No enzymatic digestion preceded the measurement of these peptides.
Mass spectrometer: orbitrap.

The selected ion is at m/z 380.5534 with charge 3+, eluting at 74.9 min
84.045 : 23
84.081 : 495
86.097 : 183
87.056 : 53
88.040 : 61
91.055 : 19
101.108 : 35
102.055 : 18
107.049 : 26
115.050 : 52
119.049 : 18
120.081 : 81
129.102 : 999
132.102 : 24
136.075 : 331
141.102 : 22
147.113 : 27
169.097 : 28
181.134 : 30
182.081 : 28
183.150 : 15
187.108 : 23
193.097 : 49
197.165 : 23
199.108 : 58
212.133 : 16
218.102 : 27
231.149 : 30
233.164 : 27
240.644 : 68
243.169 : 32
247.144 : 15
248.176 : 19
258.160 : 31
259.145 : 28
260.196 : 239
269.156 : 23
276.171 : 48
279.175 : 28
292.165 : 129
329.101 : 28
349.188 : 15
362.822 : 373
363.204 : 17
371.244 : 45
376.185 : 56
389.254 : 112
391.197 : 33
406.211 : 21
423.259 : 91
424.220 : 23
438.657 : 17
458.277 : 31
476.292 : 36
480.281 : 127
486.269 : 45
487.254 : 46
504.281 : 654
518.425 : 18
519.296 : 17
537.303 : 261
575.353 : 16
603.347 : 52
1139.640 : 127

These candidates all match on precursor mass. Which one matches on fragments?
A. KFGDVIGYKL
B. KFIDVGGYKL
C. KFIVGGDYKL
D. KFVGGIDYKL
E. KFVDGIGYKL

KFIDVGGYKL, candidate B. The counts of b and y ions that match are 7 for A, 12 for B, 6 for C, 5 for D and 7 for E.

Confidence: very strong
What each peak is: y(1) +L = 132.10, y(2) +K = 260.20, y(3) +Y = 423.26, y(3)²⁺ = 212.13, y(4) +G = 480.28, y(4)²⁺ = 240.64, y(5) +G = 537.30, y(5)²⁺ = 269.16, b(2) +KF = 276.17, b(3) +I = 389.25, b(4) +D = 504.28, b(5) +V = 603.35, y(2)-NH3 = 243.17, b(2)-H2O = 258.16, b(2)-NH3 = 259.15, b(3)-H2O = 371.24, b(4)-H2O = 486.27, b(4)-NH3 = 487.25, a(1) = 101.11, a(2) = 248.18, a(5) = 575.35, parent = 1139.64, internal GG-CO = 87.06, internal GG = 115.05, internal YK = 292.17, internal GYK = 349.19, internal FID = 376.19, imm K-NH3 = 84.08, imm L/I = 86.10, imm D = 88.04, imm F = 120.08, imm Y = 136.08